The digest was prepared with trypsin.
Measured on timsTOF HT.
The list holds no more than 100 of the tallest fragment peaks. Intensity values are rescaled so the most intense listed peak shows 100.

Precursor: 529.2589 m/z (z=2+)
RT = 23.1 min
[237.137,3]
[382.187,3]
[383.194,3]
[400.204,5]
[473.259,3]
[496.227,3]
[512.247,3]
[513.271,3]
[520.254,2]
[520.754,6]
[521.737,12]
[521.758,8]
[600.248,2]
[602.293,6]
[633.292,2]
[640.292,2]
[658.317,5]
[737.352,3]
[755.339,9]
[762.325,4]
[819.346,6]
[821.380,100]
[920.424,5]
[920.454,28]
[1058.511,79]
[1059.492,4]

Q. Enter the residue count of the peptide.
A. 8 residues long.

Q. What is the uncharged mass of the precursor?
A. By the relation M = (m/z − 1.00728) × 2, M is 1056.503 Da.

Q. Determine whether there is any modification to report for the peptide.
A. No modifications to list.

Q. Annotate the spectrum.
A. 658.32 = y5; 821.38 = y6; 920.45 = y7; 237.14 = b2; 400.20 = b3; 755.34 = b6; 512.25 = y4-NH3; 382.19 = b3-H2O; 520.25 = precursor-H2O^2; 520.75 = precursor-NH3^2

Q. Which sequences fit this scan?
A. {"HVYEPEQR": "firm"}